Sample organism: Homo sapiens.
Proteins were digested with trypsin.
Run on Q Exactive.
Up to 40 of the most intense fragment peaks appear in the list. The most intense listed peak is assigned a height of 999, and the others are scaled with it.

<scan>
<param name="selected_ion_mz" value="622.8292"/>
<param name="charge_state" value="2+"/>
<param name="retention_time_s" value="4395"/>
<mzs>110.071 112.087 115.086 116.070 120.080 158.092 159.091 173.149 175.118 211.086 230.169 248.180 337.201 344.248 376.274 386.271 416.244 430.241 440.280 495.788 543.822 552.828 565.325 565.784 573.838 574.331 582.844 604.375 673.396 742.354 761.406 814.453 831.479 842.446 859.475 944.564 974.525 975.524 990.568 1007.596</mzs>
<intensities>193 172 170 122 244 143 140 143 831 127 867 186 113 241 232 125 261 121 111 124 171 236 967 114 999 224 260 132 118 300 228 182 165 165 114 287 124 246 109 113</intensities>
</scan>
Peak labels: [(175.12, "y1 +R"), (386.27, "b1 +[+229.1629]-R"), (604.38, "b3 +AF"), (158.09, "y1-NH3"), (761.41, "y6-H3PO4"), (440.28, "b2-NH3"), (673.40, "b4-H3PO4"), (337.20, "b4-H3PO4²⁺"), (859.48, "b5-H3PO4"), (430.24, "b5-H3PO4²⁺"), (573.84, "precursor-H3PO4²⁺"), (112.09, "imm R-NH3"), (120.08, "imm F"), (159.09, "imm W"), (230.17, "tag ion")]
Candidate: [+229.1629]-RAFS[+79.9663]WLR (0.99)
Modified residues: a TMT 6/10/11-plex tag on the N-terminus and phosphorylation on S4
Theoretical neutral mass: 1243.6430 Da
Error: +0.7 ppm
Share of listed intensity explained: 45%
Backbone bonds with an ion: 3 of 6
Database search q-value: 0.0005
Species: Homo sapiens
Stretches of unproven order: A2-F3, S4-L6